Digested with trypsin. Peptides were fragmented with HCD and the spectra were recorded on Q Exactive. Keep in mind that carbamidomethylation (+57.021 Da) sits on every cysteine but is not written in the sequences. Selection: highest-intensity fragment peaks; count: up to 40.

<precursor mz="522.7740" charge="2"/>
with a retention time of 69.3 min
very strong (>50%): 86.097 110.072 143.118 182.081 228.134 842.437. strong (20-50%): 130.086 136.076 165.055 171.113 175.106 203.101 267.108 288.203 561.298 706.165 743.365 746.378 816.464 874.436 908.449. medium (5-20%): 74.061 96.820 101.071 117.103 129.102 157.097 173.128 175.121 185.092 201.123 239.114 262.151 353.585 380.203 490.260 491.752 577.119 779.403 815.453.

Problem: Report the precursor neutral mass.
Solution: With 1.00728 as the proton mass, (m/z − 1.00728) × 2 = 1043.533 Da.

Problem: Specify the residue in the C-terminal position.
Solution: Arginine (R).

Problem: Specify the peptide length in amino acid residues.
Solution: Peptide length = 11 residues.

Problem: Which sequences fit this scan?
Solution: GLGAGQASDLR 99%

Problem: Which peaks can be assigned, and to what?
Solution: y1 175.121; y2 288.203; y4 490.260; y5 561.298; y7 746.378; y9 874.436; b2 171.113; b3 228.134; a2 143.118; L/I immonium 86.097; Q immonium 101.071

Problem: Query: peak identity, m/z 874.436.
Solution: Peak m/z 874.436 -> y9: the last 9 residues (GAGQASDLR), charge 1+.